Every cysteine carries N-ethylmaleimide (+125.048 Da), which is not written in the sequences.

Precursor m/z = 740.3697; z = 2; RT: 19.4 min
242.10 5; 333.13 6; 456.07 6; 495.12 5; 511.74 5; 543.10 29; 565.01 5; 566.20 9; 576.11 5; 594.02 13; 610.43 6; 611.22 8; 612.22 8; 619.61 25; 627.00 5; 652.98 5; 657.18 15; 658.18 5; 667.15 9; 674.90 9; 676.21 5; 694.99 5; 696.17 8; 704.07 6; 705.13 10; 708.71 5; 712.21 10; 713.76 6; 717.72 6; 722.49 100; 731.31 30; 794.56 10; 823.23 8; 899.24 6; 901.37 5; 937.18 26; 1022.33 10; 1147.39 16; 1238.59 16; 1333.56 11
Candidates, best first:
1. LQTDNNHNPLWK (confident)
Mods: none | Elemental formula: C65H98N20O20 | Monoisotopic mass: 1478.7266 Da | Precursor mass error: -1.2 ppm | Intensity explained: 48% | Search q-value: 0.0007 | Measured neutral mass: 1478.725 Da | Order not fixed by the main ion series: L1-Q2, T3-D4, P9-L10
Peak identities:
242.10 5 [b2]; 333.13 6 [y2]; 456.07 6 [unassigned]; 495.12 5 [unassigned]; 511.74 5 [y8++]; 543.10 29 [y4]; 565.01 5 [unassigned]; 566.20 9 [unassigned]; 576.11 5 [unassigned]; 594.02 13 [unassigned]; 610.43 6 [unassigned]; 611.22 8 [unassigned]; 612.22 8 [unassigned]; 619.61 25 [y10++]; 627.00 5 [unassigned]; 652.98 5 [unassigned]; 657.18 15 [y5]; 658.18 5 [unassigned]; 667.15 9 [b11++]; 674.90 9 [y11-H2O++]; 676.21 5 [unassigned]; 694.99 5 [unassigned]; 696.17 8 [unassigned]; 704.07 6 [unassigned]; 705.13 10 [unassigned]; 708.71 5 [unassigned]; 712.21 10 [unassigned]; 713.76 6 [unassigned]; 717.72 6 [unassigned]; 722.49 100 [unassigned]; 731.31 30 [prec-H2O++]; 794.56 10 [y6]; 823.23 8 [b7]; 899.24 6 [unassigned]; 901.37 5 [unassigned]; 937.18 26 [b8]; 1022.33 10 [y8]; 1147.39 16 [b10]; 1238.59 16 [y10]; 1333.56 11 [b11]

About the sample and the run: The proteins were cleaved with trypsin. Fragment spectra were generated by CID and measured on Orbitrap Fusion Lumos. Fragments were measured at unit resolution, so match them within 0.5 m/z.